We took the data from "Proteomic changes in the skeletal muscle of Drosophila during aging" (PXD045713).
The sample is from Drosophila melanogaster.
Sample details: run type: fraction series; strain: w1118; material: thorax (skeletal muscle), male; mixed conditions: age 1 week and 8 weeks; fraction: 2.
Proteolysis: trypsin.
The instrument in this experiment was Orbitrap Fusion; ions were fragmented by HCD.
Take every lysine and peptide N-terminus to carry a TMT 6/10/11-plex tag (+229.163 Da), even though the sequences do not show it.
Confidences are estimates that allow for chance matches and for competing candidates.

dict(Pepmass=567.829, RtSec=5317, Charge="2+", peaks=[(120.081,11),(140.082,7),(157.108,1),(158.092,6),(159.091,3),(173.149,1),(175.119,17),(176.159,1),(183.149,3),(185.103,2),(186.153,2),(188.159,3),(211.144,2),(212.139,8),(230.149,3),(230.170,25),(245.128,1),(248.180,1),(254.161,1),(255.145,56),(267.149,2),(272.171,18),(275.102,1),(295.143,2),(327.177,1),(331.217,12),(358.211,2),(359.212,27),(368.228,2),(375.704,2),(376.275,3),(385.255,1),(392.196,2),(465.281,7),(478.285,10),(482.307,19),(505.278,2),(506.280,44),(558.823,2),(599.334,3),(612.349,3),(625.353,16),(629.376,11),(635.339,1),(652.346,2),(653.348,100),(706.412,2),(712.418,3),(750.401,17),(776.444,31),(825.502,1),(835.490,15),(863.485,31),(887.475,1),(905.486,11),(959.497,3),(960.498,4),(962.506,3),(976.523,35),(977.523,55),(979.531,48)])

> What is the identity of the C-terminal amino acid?
R (arginine).

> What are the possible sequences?
1. EFFPLPR, secure, 99%

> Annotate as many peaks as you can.
120.08 = immonium F, 157.11 = y1-H2O, 158.09 = y1-NH3, 175.12 = y1, 183.15 = internal PL-CO, 211.14 = internal PL, 230.17 = cleaved tag, 245.13 = internal FP, 254.16 = y2-H2O, 255.15 = y2-NH3, 267.15 = internal FF-CO, 272.17 = y2, 295.14 = internal FF, 331.22 = a1, 358.21 = internal FPL, 359.21 = b1, 368.23 = y3-NH3, 385.26 = y3, 392.20 = internal FFP, 465.28 = y4-NH3, 478.29 = a2, 482.31 = y4, 505.28 = internal FFPL, 506.28 = b2, 558.82 = prec-H2O++, 612.35 = y5-NH3, 625.35 = a3, 629.38 = y5, 635.34 = b3-H2O, 653.35 = b3, 750.40 = b4, 776.44 = y6, 835.49 = a5, 863.49 = b5